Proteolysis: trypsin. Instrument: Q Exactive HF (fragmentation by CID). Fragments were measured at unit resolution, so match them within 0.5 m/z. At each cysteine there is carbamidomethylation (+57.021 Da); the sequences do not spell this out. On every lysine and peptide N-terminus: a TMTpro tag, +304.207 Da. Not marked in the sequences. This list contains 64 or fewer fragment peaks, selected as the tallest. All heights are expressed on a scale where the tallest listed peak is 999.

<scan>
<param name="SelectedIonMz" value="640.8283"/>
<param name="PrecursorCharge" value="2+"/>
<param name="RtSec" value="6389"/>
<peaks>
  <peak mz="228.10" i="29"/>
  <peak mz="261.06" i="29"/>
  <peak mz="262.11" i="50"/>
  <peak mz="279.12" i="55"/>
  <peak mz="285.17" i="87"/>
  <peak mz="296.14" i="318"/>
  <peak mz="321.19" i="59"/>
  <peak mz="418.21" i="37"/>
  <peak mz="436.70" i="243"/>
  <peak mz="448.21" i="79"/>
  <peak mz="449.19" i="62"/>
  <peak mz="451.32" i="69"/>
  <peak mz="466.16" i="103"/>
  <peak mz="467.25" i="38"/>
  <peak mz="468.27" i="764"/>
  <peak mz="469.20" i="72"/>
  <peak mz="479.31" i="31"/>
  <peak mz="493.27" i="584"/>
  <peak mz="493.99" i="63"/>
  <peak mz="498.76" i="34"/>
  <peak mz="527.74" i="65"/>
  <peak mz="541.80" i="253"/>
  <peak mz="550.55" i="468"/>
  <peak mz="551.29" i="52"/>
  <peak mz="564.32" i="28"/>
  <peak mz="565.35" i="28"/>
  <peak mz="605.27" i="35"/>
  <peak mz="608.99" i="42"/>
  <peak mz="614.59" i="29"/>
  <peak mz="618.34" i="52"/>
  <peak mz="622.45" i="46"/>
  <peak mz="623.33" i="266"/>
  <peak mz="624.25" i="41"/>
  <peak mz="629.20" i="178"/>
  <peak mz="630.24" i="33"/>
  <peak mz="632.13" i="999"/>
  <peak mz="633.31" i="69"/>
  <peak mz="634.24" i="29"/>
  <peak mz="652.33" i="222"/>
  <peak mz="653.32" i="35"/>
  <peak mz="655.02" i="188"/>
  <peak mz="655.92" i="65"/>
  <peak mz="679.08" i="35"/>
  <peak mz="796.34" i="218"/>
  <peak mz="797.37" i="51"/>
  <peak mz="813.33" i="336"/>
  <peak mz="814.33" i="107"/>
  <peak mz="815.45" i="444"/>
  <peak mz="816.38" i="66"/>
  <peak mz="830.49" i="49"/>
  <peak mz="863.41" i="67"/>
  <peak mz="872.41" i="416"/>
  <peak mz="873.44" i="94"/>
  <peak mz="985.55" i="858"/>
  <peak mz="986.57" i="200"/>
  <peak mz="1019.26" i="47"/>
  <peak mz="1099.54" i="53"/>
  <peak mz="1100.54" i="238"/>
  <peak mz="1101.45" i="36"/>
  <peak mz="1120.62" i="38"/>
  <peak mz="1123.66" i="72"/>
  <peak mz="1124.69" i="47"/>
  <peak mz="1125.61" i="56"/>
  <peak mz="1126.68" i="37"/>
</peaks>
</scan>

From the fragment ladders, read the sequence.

The neutral mass calculated from the precursor m/z 640.8283 and charge 2+ is 1279.642 Da.

The y ladder begins at 19.018 (water plus a proton) and is read from the C-terminus:
y2 296.14: +277.12 = a gap that fits N + Y (order open)
y4 466.16: +170.02 = a gap that fits A + V, or G + L/I (order open)
y5 629.20: +163.04 = Y
y7 813.33: +184.13 = a gap that fits A + L/I, or P + S (order open)
Last y ion to MH+: 467.32 = Y with the terminal +304.21

b-ion ladder, read starting at the N-terminus, from a single proton (1.007):
b1 468.27: +467.26 = Y with the terminal +304.21
b2 565.35: +97.08 = P
b3 652.33: +86.98 = S
b4 815.45: +163.12 = Y
b5 872.41: +56.96 = G
b6 985.55: +113.14 = L/I
b7 1099.54: +113.99 = N
Remainder from the last b ion to MH+ minus water: 163.10 = Y

The match is YPSYGLNY (calculated mass 1279.641 Da). Caveat: nothing in these steps tells L from I.

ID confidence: 99%
Peak identities: y2 (296.14); y4 (466.16); y5 (629.20); y7 (813.33); b1 (468.27); b2 (565.35); b3 (652.33); b4 (815.45); b5 (872.41); b6 (985.55); b7 (1099.54); y2-NH3 (279.12); y4-H2O (448.21); y7-NH3 (796.34); prec-H2O++ (632.13); y4 isotope (467.25); b1 isotope (469.20); y5 isotope (630.24); b3 isotope (653.32); y7 isotope (814.33); b4 isotope (816.38); b5 isotope (873.44); b6 isotope (986.57)